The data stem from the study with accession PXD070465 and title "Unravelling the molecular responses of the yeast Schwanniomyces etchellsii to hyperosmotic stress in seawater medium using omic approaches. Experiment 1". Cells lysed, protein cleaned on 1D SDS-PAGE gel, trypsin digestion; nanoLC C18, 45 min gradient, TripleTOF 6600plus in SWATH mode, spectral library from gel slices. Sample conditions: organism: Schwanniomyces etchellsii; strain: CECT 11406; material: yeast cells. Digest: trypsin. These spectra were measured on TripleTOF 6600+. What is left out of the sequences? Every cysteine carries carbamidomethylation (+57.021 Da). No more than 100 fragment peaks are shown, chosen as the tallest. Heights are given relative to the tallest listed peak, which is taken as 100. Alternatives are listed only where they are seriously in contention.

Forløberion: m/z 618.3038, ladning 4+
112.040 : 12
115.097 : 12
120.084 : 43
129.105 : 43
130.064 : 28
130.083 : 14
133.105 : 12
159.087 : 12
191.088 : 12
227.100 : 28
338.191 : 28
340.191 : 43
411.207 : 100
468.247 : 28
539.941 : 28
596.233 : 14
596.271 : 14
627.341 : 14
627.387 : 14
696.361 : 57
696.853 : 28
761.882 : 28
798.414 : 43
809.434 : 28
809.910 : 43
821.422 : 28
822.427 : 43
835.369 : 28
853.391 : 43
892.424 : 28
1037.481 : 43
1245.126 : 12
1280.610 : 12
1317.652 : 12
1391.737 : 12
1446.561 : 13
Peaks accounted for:
596.271,y4
821.422,y6 +PK
411.207,y6 2+
1037.481,y8 +TD
1391.737,y11 +LQL
696.361,y11 2+
539.941,y13 3+ +PE
853.391,b6
835.369,b6-H2O
468.247,int. PELQ
120.084,imm. F
Proposed peptide: DFKEWFPELQLTDPKEEYR
Probability correct: 90%
Competing matches: none close
PTMs: none
Chemical formula: C115H164N26O35
Bond coverage: 5 of 18
Residues whose order the peaks leave open: D1-F6, P7-E8, L9-L11, T12-D13, P14-K15, E16-R19